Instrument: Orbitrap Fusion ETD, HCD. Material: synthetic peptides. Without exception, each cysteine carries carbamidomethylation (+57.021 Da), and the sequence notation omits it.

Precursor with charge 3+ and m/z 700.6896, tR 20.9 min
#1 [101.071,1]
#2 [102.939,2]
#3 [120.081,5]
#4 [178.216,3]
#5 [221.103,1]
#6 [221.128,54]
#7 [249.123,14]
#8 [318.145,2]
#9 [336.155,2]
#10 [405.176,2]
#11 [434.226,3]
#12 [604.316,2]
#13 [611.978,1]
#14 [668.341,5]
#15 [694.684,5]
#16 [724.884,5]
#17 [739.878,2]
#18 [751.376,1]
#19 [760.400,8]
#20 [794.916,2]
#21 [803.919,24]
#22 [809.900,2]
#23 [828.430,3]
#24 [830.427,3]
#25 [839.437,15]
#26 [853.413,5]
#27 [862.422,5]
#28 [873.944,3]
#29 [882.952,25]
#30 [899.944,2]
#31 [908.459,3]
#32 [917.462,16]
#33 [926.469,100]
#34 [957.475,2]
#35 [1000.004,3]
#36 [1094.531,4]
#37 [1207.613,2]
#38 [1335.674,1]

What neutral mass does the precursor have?
Result 2099.047 Da; calc: (m/z − 1.00728) × 3.

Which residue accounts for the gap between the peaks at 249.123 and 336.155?
The observed gap, 87.032, agrees with the residue mass of serine (S), 87.032.

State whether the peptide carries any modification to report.
No, none to report.

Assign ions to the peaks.
101.07  immonium Q
120.08  immonium F
221.13  a(2)
249.12  b(2)
318.15  b(3)-18
336.16  b(3)
405.18  b(4)-18
434.23  y(4)
604.32  y(10)(2+)
668.34  y(11)(2+)
694.68  prec-18(3+)
724.88  y(12)(2+)
760.40  y(13)(2+)
794.92  y(14)-18(2+)
803.92  y(14)(2+)
828.43  y(7)
830.43  y(15)-18(2+)
839.44  y(15)(2+)
873.94  y(16)-18(2+)
882.95  y(16)(2+)
917.46  y(17)-18(2+)
926.47  y(17)(2+)
957.48  y(8)
1000.00  y(18)(2+)
1094.53  y(9)
1207.61  y(10)
1335.67  y(11)

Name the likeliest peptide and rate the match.
TFSSASALQIHERTHTGEK
Probability correct: 0.99

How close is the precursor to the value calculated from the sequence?
The theoretical value, m/z 700.6871, yields a relative error of +3.5 ppm.

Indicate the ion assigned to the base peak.
Peak at m/z 926.469, assigned y(17)(2+): the last 17 residues (SSASALQIHERTHTGEK), charge 2+.

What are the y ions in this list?
y4, y7, y8, y9, y10, y11, y12, y13, y14, y15, y16, y17 and y18.

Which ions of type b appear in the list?
b2 and b3.